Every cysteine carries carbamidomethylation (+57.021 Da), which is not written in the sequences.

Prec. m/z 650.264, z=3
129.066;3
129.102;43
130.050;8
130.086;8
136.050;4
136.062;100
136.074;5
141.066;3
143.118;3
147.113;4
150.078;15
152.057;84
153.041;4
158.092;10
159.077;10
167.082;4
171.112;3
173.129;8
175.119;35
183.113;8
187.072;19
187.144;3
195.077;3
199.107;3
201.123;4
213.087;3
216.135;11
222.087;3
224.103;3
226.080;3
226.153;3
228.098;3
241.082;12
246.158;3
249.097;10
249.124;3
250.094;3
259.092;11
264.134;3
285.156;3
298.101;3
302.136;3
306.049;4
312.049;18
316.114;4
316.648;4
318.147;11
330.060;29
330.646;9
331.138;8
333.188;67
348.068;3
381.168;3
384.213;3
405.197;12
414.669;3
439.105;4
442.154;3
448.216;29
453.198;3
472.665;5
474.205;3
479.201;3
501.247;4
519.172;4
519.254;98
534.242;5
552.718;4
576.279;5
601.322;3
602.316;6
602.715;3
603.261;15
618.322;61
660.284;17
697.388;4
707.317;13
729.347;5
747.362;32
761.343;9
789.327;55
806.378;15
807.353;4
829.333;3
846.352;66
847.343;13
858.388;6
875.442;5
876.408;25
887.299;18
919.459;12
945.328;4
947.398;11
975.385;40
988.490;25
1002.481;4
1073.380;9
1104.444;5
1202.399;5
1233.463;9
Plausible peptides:
- [Gln->pyro-Glu]-QHRES[Phospho]GEGEEEVADSAR, 99%
Modified residues: cyclisation to pyroglutamate on the N-terminus and phosphorylation on S5; Share of listed intensity explained: 55%; Backbone bonds with an ion: 13 of 16; Protein's organism: Mus musculus; Precursor neutral mass: 1947.770 Da
Assigned peaks:
ion	m/z
internal SA-H2O	141.066
internal VA-CO	143.118
y1-NH3	158.092
internal SA	159.077
internal VA	171.112
y1	175.119
internal GE	187.072
internal EE-H2O	241.082
y2	246.158
b2	249.097
internal EE	259.092
internal EGE-H2O	298.101
b5-H3PO4++	302.136
internal EGE	316.114
b6-H3PO4++	330.646
y3	333.188
b3	405.197
y4	448.216
b8++	472.665
y5-H2O	501.247
y5	519.254
b4	534.242
b10-H3PO4++	552.718
b5-H3PO4	603.261
y6	618.322
b6-H3PO4	660.284
y7-H2O	729.347
y7	747.362
b7-H3PO4	789.327
b8-H3PO4	846.352
y8-H2O	858.388
y8	876.408
b7	887.299
b9-H3PO4	975.385
b9	1073.380
b10-H3PO4	1104.444
b10	1202.399
b11-H3PO4	1233.463

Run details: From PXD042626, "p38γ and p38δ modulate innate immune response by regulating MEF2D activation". Organism: Mus musculus. The study asks which substrates the alternative p38 kinases p38γ and p38δ phosphorylate in LPS-stimulated macrophages, using mice expressing kinase-inactive p38γ and lacking p38δ (KIKO), double knockout mice and wild type. Peritoneal macrophages, unstimulated or LPS-stimulated, were compared by phosphoproteomics in triplicate. The digest was prepared with trypsin. The spectra were recorded on Q Exactive HF.